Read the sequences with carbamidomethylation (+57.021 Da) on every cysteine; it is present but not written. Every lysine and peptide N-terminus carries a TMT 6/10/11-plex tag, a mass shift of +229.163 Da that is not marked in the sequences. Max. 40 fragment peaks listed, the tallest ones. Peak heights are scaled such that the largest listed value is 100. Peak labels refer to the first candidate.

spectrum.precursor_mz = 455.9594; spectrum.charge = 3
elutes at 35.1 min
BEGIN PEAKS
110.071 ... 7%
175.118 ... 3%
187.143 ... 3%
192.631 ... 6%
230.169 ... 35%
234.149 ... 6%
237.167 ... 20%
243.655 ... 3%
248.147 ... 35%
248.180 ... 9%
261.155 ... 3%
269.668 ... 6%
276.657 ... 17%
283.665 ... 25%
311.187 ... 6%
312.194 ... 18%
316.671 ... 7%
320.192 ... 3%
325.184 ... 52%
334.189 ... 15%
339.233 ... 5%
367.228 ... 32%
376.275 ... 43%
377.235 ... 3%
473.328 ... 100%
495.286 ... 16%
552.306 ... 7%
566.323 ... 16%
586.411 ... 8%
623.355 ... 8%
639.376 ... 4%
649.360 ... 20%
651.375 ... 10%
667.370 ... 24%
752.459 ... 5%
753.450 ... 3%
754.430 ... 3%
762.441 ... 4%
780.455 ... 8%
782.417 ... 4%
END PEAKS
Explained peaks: 376.275 y1 +K, 473.328 y2 +P, 237.167 y2++, 586.411 y3 +L, 367.228 b1 +H, 495.286 b2 +Q, 248.147 b2++, 566.323 b3 +A, 283.665 b3++, 667.370 b4 +T, 334.189 b4++, 780.455 b5 +I, 649.360 b4-H2O, 325.184 b4-H2O++, 762.441 b5-H2O, 339.233 a1, 639.376 a4, 752.459 a5, 110.071 imm H, 230.169 tag ion
Top hit: HQATILPK [99%]
Modified residues: only the fixed ones; Precursor error: +1.3 ppm; Explained intensity: 79%; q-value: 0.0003; Measured neutral mass: 1364.856 Da; Peptide ends: one end was not made by the enzyme; Residues whose order the peaks leave open: none

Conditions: Species listed for the study: Homo sapiens and Mus musculus. Conditions of this sample: method: TMT isobaric labelling, high pH reversed-phase fractionation, nanoLC-MS/MS DDA; fraction: fraction 3. Protein cleavage by trypsin. Frag. method: HCD.